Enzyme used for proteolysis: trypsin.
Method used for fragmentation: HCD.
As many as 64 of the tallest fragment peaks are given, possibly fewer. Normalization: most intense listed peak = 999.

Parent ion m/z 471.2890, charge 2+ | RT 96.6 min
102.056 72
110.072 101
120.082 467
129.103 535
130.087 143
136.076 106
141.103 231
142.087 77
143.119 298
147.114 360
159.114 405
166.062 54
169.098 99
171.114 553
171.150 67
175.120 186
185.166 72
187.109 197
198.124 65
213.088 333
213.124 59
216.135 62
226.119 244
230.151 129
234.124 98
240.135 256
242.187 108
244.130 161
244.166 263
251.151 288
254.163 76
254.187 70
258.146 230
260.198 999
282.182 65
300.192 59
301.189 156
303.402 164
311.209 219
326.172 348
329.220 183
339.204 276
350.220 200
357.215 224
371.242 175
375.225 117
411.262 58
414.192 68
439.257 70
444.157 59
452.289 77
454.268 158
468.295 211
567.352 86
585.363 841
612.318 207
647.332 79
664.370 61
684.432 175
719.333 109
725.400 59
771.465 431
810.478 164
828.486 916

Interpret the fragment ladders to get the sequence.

The precursor, m/z 471.2890 with charge state 2+, has neutral mass 940.563 Da.

y series (read from the C-terminus; start 19.018, water plus a proton):
y1 147.114: +128.096 = K
y2 260.198: +113.084 = L/I
y3 375.225: +115.027 = D
y5 585.363: +210.138 = a gap consistent with L/I + P
y6 684.432: +99.069 = V
y7 771.465: +87.033 = S
y8 828.486: +57.021 = G
Mass difference, last y ion to MH+: 113.08 = L/I

Reading from the N-terminal end, the b series starts at a proton (1.007):
b2 171.114: +170.107 = a gap consistent with A + V, or G + L/I
b3 258.146: +87.032 = S
b4 357.215: +99.069 = V
b6 567.352: +210.137 = a gap consistent with L/I + P
What is left from the last b ion to MH+ less water: 356.21 = a gap that this step does not resolve

So far the sequence reads LGSV(210.137 Da)DLK, with masses in place of the unread parts. L is written for L/I.

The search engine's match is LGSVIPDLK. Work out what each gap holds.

Gap 210.137 -> IP (210.137)
The whole peptide comes to 940.559 Da, against 940.563 measured.

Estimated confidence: 0.99
Fragment annotation:
  147.11 y1
  260.20 y2
  375.23 y3
  585.36 y5
  684.43 y6
  771.47 y7
  828.49 y8
  171.11 b2
  258.15 b3
  357.22 b4
  567.35 b6
  129.10 y1-H2O
  130.09 y1-NH3
  242.19 y2-H2O
  454.27 y4-H2O
  810.48 y8-H2O
  240.14 b3-H2O
  339.20 b4-H2O
  452.29 b5-H2O
  664.37 b7-H2O
  143.12 a2
  230.15 a3
  329.22 a4
  159.11 internal-SV-CO
  169.10 internal-SV-H2O
  187.11 internal-SV
  213.09 internal-PD
  226.12 internal-GSV-H2O
  244.13 internal-GSV
  282.18 internal-SVI-H2O
  300.19 internal-SVI
  326.17 internal-IPD
  439.26 internal-IPDL